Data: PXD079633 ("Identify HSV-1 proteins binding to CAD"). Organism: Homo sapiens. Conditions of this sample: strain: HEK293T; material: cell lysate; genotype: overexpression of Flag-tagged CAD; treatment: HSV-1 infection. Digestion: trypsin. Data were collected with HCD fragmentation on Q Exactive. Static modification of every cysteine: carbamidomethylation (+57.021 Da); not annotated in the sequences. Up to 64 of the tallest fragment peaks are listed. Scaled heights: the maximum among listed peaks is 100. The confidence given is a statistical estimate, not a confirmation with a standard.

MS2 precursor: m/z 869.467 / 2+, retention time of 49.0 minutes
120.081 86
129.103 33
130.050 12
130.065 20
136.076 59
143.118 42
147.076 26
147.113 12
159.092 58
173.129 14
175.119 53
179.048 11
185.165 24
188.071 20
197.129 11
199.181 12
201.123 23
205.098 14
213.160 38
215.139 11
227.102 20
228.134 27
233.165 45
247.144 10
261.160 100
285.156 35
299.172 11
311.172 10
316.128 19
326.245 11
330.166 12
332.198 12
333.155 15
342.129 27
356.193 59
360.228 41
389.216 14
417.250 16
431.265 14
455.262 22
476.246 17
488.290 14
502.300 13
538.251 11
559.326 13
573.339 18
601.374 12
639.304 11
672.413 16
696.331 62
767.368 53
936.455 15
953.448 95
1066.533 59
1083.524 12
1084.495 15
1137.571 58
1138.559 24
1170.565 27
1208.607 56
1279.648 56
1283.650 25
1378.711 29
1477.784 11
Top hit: IFVVAAALWAGYSVDR - confident
Mods: none | Elemental formula: C83H124N20O21 | Calculated mass: 1736.9250 Da | Bond coverage: 12 of 15 | Species: Homo sapiens | Residues the ladder does not order: I1-F2, G11-Y12, V14-D15
Ion assignments: 175.119 (y_1 +R), 389.216 (y_3 +VD), 476.246 (y_4 +S), 696.331 (y_6 +GY), 767.368 (y_7 +A), 953.448 (y_8 +W), 1066.533 (y_9 +L), 1137.571 (y_10 +A), 1208.607 (y_11 +A), 1279.648 (y_12 +A), 1378.711 (y_13 +V), 1477.784 (y_14 +V), 261.160 (b_2 +IF), 360.228 (b_3 +V), 601.374 (b_6 +VAA), 672.413 (b_7 +A), 233.165 (a_2), 247.144 (int FV), 417.250 (int FVVA), 120.081 (imm F), 136.076 (imm Y), 159.092 (imm W)